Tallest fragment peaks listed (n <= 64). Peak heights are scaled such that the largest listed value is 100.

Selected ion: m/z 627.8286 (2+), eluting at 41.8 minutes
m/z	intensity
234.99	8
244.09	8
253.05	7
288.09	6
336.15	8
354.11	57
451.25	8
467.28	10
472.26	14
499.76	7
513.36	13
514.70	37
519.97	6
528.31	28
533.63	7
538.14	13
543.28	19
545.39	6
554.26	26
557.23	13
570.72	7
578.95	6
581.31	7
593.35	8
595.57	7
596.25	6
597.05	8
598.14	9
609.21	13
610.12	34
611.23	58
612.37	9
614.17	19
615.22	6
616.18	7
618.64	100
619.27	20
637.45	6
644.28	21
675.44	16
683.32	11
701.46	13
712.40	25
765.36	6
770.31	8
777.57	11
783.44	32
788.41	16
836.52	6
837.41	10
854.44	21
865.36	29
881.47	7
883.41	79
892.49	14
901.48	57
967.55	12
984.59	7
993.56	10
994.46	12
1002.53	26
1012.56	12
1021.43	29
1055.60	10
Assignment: GMVLAATGSITPH [99%]
Error: -0.9 ppm
Matched intensity: 58%
Backbone bonds with an ion: 9 of 12
Precursor neutral mass: 1253.643 Da
Order not fixed by the main ion series: G1-V3, P12-H13
Peak labels:
234.99	8	none
244.09	8	none
253.05	7	y2
288.09	6	b3
336.15	8	y3-H2O
354.11	57	y3
451.25	8	none
467.28	10	y4
472.26	14	b5
499.76	7	none
513.36	13	none
514.70	37	none
519.97	6	none
528.31	28	none
533.63	7	none
538.14	13	none
543.28	19	b6
545.39	6	none
554.26	26	y5
557.23	13	none
570.72	7	none
578.95	6	none
581.31	7	none
593.35	8	y6-H2O
595.57	7	none
596.25	6	none
597.05	8	none
598.14	9	none
609.21	13	none
610.12	34	none
611.23	58	y6
612.37	9	y6 13C
614.17	19	none
615.22	6	none
616.18	7	none
618.64	100	p-H2O(2+)
619.27	20	none
637.45	6	none
644.28	21	b7
675.44	16	none
683.32	11	b8-H2O
701.46	13	b8
712.40	25	y7
765.36	6	y8-H2O
770.31	8	b9-H2O
777.57	11	none
783.44	32	y8
788.41	16	b9
836.52	6	y9-H2O
837.41	10	none
854.44	21	y9
865.36	29	none
881.47	7	none
883.41	79	b10-H2O
892.49	14	none
901.48	57	b10
967.55	12	y10
984.59	7	b11-H2O
993.56	10	none
994.46	12	none
1002.53	26	b11
1012.56	12	none
1021.43	29	none
1055.60	10	none

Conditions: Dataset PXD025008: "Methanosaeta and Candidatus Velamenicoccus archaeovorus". Sample details: run type: fraction series; organism: Methanosaeta and Candidatus Velamenicoccus archaeovorus (enrichment culture); material: cells; medium: methanogenic medium with limonene as carbon source; fraction: gel slice 01. Digestion enzyme: trypsin. The instrument was LTQ Orbitrap Velos, and the fragmentation method was CID. Expect fragment mass errors of up to 0.5 m/z.